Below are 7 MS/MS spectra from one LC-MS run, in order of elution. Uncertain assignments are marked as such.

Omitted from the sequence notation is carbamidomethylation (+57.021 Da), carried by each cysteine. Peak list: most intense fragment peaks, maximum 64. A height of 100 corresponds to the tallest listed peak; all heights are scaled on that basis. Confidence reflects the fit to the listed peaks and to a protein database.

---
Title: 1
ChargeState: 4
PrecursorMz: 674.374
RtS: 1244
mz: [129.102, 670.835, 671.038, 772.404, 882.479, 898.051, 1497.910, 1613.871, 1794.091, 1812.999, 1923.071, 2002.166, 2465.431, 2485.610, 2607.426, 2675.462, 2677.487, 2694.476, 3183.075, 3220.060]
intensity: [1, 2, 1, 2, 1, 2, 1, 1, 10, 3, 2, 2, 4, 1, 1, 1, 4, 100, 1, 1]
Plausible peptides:
#1 PKRKAEGDAKGDKAKVKDEPQRRS	possible, 60%
#2 anything else	possible, 40%
Peak assignments: y6 = 772.404 | b8 = 882.479 | y14 = 1613.871 | y16 = 1812.999 | b18 = 1923.071 | prec = 2694.476

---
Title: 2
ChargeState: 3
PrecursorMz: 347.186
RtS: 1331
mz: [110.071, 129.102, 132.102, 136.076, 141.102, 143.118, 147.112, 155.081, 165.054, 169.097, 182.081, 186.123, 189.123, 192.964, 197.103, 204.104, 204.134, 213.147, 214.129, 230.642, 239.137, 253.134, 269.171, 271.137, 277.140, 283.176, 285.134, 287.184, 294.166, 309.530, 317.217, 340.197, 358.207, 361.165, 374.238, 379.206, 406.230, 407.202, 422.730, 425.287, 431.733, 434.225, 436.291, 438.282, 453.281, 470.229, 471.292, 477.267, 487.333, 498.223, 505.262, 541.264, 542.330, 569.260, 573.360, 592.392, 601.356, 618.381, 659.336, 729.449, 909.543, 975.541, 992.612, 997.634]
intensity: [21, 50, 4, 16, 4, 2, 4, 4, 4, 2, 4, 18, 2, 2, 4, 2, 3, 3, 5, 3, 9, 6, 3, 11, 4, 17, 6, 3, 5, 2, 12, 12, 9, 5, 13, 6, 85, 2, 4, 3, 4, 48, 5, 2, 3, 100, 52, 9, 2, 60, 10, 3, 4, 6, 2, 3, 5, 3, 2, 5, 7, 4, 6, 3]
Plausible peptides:
#1 GRM[Oxidation]HAPGKGL	confident, 99%
Peak assignments: imm. H = 110.071 | y1 = 132.102 | y2 = 189.123 | b2-NH3 = 197.103 | b2 = 214.129 | int(PGK) = 283.176 | b5++ = 285.134 | y3 = 317.217 | y7++ = 340.197 | b3 = 361.165 | y4 = 374.238 | b4-CH4SO = 434.225 | a4 = 470.229 | y5 = 471.292 | b4 = 498.223 | b5-CH4SO = 505.262 | a5 = 541.264 | y6 = 542.330 | b5 = 569.260 | b7-CH4SO = 659.336

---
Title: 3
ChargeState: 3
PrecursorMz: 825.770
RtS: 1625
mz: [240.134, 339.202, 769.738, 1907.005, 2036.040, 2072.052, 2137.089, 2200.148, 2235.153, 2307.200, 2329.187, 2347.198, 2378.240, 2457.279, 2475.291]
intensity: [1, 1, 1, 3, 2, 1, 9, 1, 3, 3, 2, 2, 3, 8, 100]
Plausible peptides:
#1 PAAVTESKEGTEASASKGLEKKEK	probable, 90%
Peak assignments: b3 = 240.134 | b4 = 339.202 | y22+++ = 769.738 | y18 = 1907.005 | y19 = 2036.040 | b21 = 2072.052 | y20 = 2137.089 | b22 = 2200.148 | y22 = 2307.200 | b23 = 2329.187 | y23 = 2378.240 | prec = 2475.291

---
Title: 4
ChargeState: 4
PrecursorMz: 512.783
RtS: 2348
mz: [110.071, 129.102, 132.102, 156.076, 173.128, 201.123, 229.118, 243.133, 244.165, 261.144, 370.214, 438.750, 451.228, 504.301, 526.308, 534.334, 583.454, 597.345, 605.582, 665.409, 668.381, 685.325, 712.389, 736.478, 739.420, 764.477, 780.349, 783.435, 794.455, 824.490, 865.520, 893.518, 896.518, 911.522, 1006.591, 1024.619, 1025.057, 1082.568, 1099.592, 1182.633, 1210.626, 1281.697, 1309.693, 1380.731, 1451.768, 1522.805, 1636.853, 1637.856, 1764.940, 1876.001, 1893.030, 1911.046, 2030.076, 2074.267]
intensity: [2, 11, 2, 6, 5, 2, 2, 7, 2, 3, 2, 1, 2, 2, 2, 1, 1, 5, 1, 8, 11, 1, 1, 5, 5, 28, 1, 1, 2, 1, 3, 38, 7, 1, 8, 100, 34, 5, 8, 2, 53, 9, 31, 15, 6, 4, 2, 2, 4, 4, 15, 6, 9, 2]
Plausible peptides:
#1 GQRDLDRIAGQVAAANKKH	confident, 99%
Peak assignments: imm. H = 110.071 | y1 = 156.076 | y7++ = 370.214 | y4 = 526.308 | y5 = 597.345 | y6 = 668.381 | b6 = 685.325 | y7 = 739.420 | b10 = 1082.568 | a11 = 1182.633 | b11 = 1210.626 | a12 = 1281.697 | b12 = 1309.693 | b13 = 1380.731 | b14 = 1451.768 | b15 = 1522.805 | b16 = 1636.853 | b16 iso1 = 1637.856 | b17 = 1764.940 | b18-NH3 = 1876.001 | b18 = 1893.030

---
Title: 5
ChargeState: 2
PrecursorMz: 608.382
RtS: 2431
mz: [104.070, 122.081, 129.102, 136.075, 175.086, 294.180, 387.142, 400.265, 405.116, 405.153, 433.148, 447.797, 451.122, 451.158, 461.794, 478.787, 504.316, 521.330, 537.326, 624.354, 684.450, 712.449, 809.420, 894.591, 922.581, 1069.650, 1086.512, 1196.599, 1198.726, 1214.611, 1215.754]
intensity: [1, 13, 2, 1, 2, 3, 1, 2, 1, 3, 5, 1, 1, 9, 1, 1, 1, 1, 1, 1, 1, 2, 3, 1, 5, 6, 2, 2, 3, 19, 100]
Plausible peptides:
#1 RVKTNLPIFK	probable, 90%
Peak assignments: y1-H2O = 129.102 | y2 = 294.180 | b8++ = 461.794 | y4 = 504.316 | y9-H2O++ = 521.330 | a6 = 684.450 | b6 = 712.449 | a8 = 894.591 | b8 = 922.581 | b9 = 1069.650 | prec = 1215.754

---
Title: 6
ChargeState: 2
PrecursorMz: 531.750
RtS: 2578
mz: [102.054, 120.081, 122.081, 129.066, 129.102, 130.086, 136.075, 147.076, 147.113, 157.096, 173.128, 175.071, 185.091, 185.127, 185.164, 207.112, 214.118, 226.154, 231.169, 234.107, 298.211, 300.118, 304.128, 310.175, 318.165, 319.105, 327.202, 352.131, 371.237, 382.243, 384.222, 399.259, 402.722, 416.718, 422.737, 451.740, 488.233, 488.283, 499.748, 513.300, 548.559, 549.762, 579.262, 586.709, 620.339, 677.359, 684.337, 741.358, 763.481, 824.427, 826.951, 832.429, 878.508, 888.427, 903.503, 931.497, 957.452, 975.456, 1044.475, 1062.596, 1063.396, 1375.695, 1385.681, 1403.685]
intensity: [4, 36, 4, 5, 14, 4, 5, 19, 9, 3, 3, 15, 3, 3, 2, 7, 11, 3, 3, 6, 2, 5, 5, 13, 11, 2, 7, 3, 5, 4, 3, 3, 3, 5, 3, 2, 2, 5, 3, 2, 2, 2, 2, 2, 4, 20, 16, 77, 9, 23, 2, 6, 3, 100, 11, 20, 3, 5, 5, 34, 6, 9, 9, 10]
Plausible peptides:
#1 SSFGNM[Oxidation]IYK	confident, 99%
Peak assignments: imm. F = 120.081 | y1-H2O = 129.102 | y1-NH3 = 130.086 | imm. Y = 136.075 | a2 = 147.076 | y1 = 147.113 | b2 = 175.071 | b3-H2O = 304.128 | y2 = 310.175 | int(GNM[Oxidation]) = 319.105 | y8++ = 488.233 | prec-CH4SO++ = 499.748 | y5-CH4SO = 620.339 | y6-CH4SO = 677.359 | y5 = 684.337 | y6 = 741.358 | y7-CH4SO = 824.427 | y7 = 888.427 | y8-H2O = 957.452 | y8 = 975.456

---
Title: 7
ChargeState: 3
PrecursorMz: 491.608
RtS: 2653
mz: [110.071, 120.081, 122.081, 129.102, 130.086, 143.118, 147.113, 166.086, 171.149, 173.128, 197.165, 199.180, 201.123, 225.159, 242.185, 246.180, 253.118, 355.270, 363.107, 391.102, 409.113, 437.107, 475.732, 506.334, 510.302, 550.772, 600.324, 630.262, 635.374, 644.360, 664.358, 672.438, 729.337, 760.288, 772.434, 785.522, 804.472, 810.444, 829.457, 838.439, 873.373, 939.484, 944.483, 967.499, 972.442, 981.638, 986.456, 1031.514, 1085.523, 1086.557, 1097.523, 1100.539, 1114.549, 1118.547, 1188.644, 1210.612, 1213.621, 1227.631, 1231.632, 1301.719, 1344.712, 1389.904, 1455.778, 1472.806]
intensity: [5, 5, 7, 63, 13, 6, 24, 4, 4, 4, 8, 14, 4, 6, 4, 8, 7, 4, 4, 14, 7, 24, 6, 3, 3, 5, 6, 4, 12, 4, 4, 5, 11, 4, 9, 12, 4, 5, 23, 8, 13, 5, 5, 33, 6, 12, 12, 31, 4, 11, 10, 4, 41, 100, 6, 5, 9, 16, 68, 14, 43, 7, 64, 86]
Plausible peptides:
#1 KLISSDGHEFIVK	confident, 99%
Peak assignments: imm. H = 110.071 | imm. F = 120.081 | y1-H2O = 129.102 | y1-NH3 = 130.086 | y1 = 147.113 | int(IS-CO) = 173.128 | int(IS) = 201.123 | b2-NH3 = 225.159 | b2 = 242.185 | y2 = 246.180 | b3 = 355.270 | b9-NH3++ = 475.732 | y4 = 506.334 | y10-H2O++ = 550.772 | y5 = 635.374 | b6 = 644.360 | y6 = 772.434 | a8 = 810.444 | y7 = 829.457 | b8 = 838.439 | y8 = 944.483 | y9 = 1031.514 | a10 = 1086.557 | b10-NH3 = 1097.523 | y10-H2O = 1100.539 | b10 = 1114.549 | y10 = 1118.547 | b11-NH3 = 1210.612 | y11-H2O = 1213.621 | b11 = 1227.631 | y11 = 1231.632 | y12 = 1344.712 | prec = 1472.806

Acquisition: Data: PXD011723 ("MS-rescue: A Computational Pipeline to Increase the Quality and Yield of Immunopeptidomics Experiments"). The sample material stems from Homo sapiens. Digestion: none; peptides measured without protease treatment. The data come from Orbitrap Fusion Lumos.